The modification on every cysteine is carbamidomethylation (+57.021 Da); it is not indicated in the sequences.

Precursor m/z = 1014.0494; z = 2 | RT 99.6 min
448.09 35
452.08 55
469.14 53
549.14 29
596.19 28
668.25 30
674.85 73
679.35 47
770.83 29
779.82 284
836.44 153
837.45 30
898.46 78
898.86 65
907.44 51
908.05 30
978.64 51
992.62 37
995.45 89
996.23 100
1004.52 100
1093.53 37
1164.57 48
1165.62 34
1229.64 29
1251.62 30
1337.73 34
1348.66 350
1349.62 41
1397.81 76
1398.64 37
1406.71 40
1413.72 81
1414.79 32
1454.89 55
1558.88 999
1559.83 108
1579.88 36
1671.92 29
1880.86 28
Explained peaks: {"y4": 448.09, "y9": 992.62, "y10": 1093.53, "y11": 1164.57, "y12": 1251.62, "y13": 1348.66, "y13^2+": 674.85, "y15": 1558.88, "y15^2+": 779.82, "y16": 1671.92, "y16^2+": 836.44, "y19^2+": 978.64, "b5": 469.14, "b7": 679.35, "b16": 1579.88, "b5-NH3": 452.08, "b6-NH3": 549.14, "y11 iso1": 1165.62, "y13 iso1": 1349.62, "y15 iso1": 1559.83}
Best candidate: ANGLIPLPSATNFVAIDTGR, probability 0.90
Modified residues: none
Chemical formula: C90H147N25O28
Error: -0.2 ppm
Matched intensity: 71%
Backbone bonds with an ion: 9 of 19
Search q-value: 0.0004
From protein: Pyridoxal phosphate-dependent aminotransferase (HLI17_10230, A0A7Y2R3G8)

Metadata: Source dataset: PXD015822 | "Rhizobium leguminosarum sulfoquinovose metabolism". The sample was taken from Rhizobium cf. leguminosarum. Sample details: material: whole cell lysate; treatment: sulfoquinovose. The proteins were cleaved with trypsin. Instrument used: LTQ Orbitrap Elite. Fragmentation used: CID. Fragment tolerance: 0.5 m/z.